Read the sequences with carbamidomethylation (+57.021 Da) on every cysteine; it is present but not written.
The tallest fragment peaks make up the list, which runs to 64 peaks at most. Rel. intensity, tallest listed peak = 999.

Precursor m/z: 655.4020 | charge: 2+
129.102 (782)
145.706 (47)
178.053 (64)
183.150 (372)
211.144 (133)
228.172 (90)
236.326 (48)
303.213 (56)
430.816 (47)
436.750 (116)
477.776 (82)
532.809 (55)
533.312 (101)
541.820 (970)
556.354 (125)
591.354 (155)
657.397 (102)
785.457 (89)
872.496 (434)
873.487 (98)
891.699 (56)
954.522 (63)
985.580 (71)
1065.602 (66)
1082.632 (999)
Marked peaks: 1082.632 is y10+, 541.820 is y10++, 129.102 is y1-H2O+, 872.496 is y8+, 591.354 is y11++, 211.144 is b2-NH3+, 556.354 is y5+, 436.750 is y8++, 657.397 is y6+, 533.312 is y10-NH3++, 228.172 is b2+, 785.457 is y7+, 985.580 is y9+, 1065.602 is y10-NH3+, 303.213 is y2+, 532.809 is y10-H2O++
Leading candidate: KVPISQTGPVRK (0.99)
Modifications: none | Error: +1.3 ppm | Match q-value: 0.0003 | Measured neutral mass: 1308.789 Da

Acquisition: Proteins were proteolysed with trypsin. The fragmentation method was HCD, and the measurements were made on Q Exactive.